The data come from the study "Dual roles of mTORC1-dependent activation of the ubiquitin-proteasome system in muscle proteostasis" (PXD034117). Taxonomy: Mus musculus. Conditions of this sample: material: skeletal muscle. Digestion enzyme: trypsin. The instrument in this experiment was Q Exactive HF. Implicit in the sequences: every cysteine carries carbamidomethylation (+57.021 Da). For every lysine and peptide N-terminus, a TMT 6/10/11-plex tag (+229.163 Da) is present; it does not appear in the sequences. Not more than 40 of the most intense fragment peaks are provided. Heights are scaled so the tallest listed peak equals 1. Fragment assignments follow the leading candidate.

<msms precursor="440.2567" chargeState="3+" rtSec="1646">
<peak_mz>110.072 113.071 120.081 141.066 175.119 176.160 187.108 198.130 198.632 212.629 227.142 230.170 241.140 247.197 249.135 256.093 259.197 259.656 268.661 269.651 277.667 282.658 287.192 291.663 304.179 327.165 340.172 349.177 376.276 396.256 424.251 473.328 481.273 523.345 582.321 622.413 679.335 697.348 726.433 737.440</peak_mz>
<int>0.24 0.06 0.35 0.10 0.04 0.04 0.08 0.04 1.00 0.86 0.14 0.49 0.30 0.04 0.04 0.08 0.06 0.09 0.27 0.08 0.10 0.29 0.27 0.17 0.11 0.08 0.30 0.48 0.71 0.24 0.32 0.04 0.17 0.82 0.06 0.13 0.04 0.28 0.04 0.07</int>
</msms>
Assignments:
y1 +K	376.276
y2 +F	523.345
y3 +V	622.413
y4 +D	737.440
b1 +G	287.192
b2 +H	424.251
b2²⁺	212.629
b3 +G	481.273
b3²⁺	241.140
b4 +T	582.321
b4²⁺	291.663
b5 +D	697.348
b5²⁺	349.177
b4-H2O²⁺	282.658
b5-H2O	679.335
b5-H2O²⁺	340.172
a1	259.197
a2	396.256
immonium H	110.072
immonium F	120.081
cleaved tag	230.170
Hits:
- GHGTDVFK	near certain
Mods: only the fixed ones | Calculated mass: 1317.7447 Da | Mass error: +2.7 ppm | Explained intensity: 73% | Bonds covered: 7 of 7 | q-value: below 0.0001 | From protein: Xin actin-binding repeat-containing protein 2 (Xirp2, Q4U4S6) | Location: 85-92 | Organism: Mus musculus | Stretches of unproven order: none